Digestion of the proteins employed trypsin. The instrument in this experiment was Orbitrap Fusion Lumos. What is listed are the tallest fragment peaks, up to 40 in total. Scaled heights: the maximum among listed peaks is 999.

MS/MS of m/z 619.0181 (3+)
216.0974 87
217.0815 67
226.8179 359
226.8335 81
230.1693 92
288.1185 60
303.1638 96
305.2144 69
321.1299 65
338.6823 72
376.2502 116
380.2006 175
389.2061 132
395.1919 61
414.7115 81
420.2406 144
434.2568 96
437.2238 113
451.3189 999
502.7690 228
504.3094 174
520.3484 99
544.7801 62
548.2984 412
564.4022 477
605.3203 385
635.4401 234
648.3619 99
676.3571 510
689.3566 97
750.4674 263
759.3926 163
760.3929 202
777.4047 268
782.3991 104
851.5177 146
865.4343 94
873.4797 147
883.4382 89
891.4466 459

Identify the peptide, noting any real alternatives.
(tmtpro)-DQGATNLTDALK(tmtpro) - 99%

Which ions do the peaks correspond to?
ion	m/z
int(TN)	216.10
int(TD)	217.08
int(TDA)	288.12
cleaved tag	305.21
b1	420.24
y1	451.32
b2	548.30
y2	564.40
b3	605.32
y3	635.44
a4	648.36
b4	676.36
y4	750.47
b5-H2O	759.39
b5	777.40
y5	851.52
b6	891.45

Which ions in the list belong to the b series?
b1, b2, b3, b4, b5 and b6.

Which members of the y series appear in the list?
y1, y2, y3, y4 and y5.